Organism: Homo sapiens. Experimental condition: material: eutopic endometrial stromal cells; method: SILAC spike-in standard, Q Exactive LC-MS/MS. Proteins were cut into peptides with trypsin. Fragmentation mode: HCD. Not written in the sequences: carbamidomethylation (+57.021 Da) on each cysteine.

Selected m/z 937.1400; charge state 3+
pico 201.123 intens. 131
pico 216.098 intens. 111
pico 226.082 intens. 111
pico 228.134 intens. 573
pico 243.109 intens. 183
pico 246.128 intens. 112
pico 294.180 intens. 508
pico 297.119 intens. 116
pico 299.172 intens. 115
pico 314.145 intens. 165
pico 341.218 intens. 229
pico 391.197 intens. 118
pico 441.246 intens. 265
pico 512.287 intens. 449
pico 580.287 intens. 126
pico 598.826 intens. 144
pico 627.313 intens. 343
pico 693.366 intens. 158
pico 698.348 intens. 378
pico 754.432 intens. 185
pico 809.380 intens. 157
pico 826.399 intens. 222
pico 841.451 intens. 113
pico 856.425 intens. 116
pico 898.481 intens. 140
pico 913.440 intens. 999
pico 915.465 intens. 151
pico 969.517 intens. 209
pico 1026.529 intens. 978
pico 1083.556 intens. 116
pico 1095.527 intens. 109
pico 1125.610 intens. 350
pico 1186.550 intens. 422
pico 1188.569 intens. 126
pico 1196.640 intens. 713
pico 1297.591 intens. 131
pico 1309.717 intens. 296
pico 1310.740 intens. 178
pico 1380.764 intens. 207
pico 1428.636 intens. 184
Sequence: LNLYLHSGQVALANQCLSQADAFFK selected as M+1
Probability correct: 80%
Next best: LNLYLHSGQVALAN(deam)QCLSQADAFFK (5%); something else (15%)
Either deamidation, or the instrument picked a heavier isotope.
Source protein: VPS35 endosomal protein-sorting factor-like (VPS35L, Q7Z3J2) | Taxon: Homo sapiens | Measured neutral mass: 2808.398 Da (M+1 peak)
Marked peaks (best match): {"int LS": 201.123, "int SQ": 216.098, "b2+": 228.134, "int NQ": 243.109, "y2+": 294.180, "int QVA": 299.172, "int ANQ": 314.145, "b3+": 341.218, "int NLY": 391.197, "y3+": 441.246, "y4+": 512.287, "b11++": 598.826, "y5+": 627.313, "y6+": 698.348, "b6+": 754.432, "y7-NH3+": 809.380, "y7+": 826.399, "b7+": 841.451, "b8+": 898.481, "y8+": 913.440, "b9+": 1026.529, "b10+": 1125.610, "y10+": 1186.550, "b11+": 1196.640, "y11-NH3+": 1297.591, "b12+": 1309.717, "b13+": 1380.764, "y12+": 1428.636}